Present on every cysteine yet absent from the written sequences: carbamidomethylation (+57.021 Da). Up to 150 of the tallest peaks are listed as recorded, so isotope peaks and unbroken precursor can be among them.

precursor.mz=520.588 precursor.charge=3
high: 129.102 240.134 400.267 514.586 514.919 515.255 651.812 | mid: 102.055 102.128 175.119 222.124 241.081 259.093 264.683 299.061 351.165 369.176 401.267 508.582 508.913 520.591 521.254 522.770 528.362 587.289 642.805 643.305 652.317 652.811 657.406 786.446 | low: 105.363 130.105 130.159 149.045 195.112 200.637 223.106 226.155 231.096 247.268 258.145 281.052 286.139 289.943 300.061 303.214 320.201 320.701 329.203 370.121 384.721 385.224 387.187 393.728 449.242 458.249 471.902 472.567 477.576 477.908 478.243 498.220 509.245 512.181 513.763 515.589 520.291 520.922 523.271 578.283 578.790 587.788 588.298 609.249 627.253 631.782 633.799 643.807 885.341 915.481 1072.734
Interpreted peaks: 514.586 precursor-18^3, 651.812 y10^2, 400.267 y3, 515.255 precursor-18^3 M+2, 514.919 precursor-18^3 M+1, 240.134 b2-18, 175.119 y1, 587.289 y9^2, 652.317 y10^2 M+1, 102.055 a1, 642.805 y10-18^2, 520.591 precursor^3, 522.770 y8^2, 259.093 int EE, 643.305 y10-18^2 M+1, 528.362 y4, 369.176 b3-18, 241.081 int EE-18, 264.683 y4^2, 657.406 y5, 401.267 y3 M+1, 786.446 y6, 523.271 y8^2 M+1, 578.283 y9-18^2, 587.788 y9^2 M+1, 231.096 int EE-28, 515.589 precursor-18^3 M+3, 478.243 y11^3 M+2, 643.807 y10-18^2 M+2, 498.220 b4-18, 520.922 precursor^3 M+1, 513.763 y8-18^2, 387.187 b3, 477.908 y11^3 M+1, 384.721 y6-18^2, 393.728 y6^2, 329.203 y5^2, 477.576 y11^3, 578.790 y9-18^2 M+1, 258.145 b2, 458.249 y7^2, 226.155 int KP, 885.341 b7-18, 303.214 y2, 915.481 y7, 200.637 y3^2, 320.201 y5-18^2, 385.224 y6-18^2 M+1, 449.242 y7-18^2
What it could be:
- EKEEEEEEKPKR (secure)
PTMs: none | Molecular formula: C64H106N18O27 | Intensity explained: 70% | Bond coverage: 11 of 11 | Order taken from the database: none

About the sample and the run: The specimen is from Homo sapiens. Sample details: fraction: 01. The digest was prepared with trypsin. The data were collected using HCD fragmentation.